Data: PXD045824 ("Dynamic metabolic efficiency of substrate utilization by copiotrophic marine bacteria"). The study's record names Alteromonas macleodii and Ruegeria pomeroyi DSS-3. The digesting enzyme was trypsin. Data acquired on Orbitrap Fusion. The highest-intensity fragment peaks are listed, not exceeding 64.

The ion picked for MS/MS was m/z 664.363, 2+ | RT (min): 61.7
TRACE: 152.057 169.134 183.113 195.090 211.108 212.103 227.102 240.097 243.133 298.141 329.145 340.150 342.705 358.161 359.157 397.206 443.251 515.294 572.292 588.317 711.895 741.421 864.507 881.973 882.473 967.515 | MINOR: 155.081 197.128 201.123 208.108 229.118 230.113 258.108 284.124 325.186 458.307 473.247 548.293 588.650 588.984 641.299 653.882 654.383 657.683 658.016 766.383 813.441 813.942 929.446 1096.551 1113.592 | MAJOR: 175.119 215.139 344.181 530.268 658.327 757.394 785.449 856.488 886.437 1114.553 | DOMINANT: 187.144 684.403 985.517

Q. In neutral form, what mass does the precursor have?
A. Neutral mass = 2 × (m/z − 1.00728) = 1326.711 Da.

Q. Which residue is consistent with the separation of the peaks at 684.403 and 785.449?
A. That is a gap of 101.046, so it matches threonine (T) (residue mass 101.048).

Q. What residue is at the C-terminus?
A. It is arginine (R).

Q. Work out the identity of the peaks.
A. {"y1 +R": 175.12, "y4 +AVI": 458.31, "y6 +PE": 684.40, "y6^2": 342.71, "y7 +T": 785.45, "y8 +A": 856.49, "y10 +QE": 1113.59, "b2 +LT": 215.14, "y9-18": 967.52, "y10-18^2": 548.29, "b2-18": 197.13, "b3-18": 325.19, "a2": 187.14, "int. TQ-18": 212.10, "int. PE": 227.10, "int. TQ": 230.11, "int. QE-18": 240.10, "int. QE": 258.11, "int. PEA": 298.14, "int. QEA": 329.15, "int. TQE": 359.16, "int. PEAV": 397.21}

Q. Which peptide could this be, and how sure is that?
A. LTQEATPEAVIR - 99%
Likely also present: TLEVEVQGPGSGR/2 at m/z 664.84, with b3 344.18, b4 443.25, y5 473.25, y6 530.27, b5 572.29, y7 658.33, y8 757.39, y9 886.44, y11 1114.55